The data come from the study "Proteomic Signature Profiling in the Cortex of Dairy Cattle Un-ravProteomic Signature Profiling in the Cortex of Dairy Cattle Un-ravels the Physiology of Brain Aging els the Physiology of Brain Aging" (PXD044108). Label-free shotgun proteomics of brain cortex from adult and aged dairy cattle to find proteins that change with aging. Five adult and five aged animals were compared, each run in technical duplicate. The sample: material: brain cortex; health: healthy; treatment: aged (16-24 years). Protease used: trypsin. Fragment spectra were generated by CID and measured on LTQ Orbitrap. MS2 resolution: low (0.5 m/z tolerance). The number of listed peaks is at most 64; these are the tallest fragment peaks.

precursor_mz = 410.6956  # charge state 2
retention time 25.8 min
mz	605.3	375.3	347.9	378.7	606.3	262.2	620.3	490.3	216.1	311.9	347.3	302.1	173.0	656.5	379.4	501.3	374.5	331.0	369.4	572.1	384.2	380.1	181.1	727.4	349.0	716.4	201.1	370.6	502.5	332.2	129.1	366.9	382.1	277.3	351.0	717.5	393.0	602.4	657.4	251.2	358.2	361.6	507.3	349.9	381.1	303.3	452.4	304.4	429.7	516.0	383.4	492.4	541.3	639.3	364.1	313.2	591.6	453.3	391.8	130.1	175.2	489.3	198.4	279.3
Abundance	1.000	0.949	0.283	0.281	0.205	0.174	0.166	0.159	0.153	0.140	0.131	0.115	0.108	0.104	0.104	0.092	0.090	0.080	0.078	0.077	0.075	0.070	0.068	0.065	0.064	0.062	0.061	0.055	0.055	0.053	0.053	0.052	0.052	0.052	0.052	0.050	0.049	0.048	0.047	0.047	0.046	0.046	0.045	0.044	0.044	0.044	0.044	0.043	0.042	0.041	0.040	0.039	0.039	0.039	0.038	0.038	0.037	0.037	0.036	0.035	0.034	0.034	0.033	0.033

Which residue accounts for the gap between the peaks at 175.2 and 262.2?
The distance between the peaks is 87.0, which fits the residue mass of serine (S), 87.0.

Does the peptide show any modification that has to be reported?
No, nothing to report.

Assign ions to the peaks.
175.2 y1, 216.1 b2, 262.2 y2, 331.0 b3, 375.3 y3, 490.3 y4, 541.3 b5-H2O, 605.3 y5, 606.3 y5 iso1

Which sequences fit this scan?
SQDDISR
Confidence in the match: 99%

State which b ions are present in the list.
b2 and b3.

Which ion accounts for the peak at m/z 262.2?
m/z 262.2 represents y2, namely the last 2 residues (SR), charge 1+.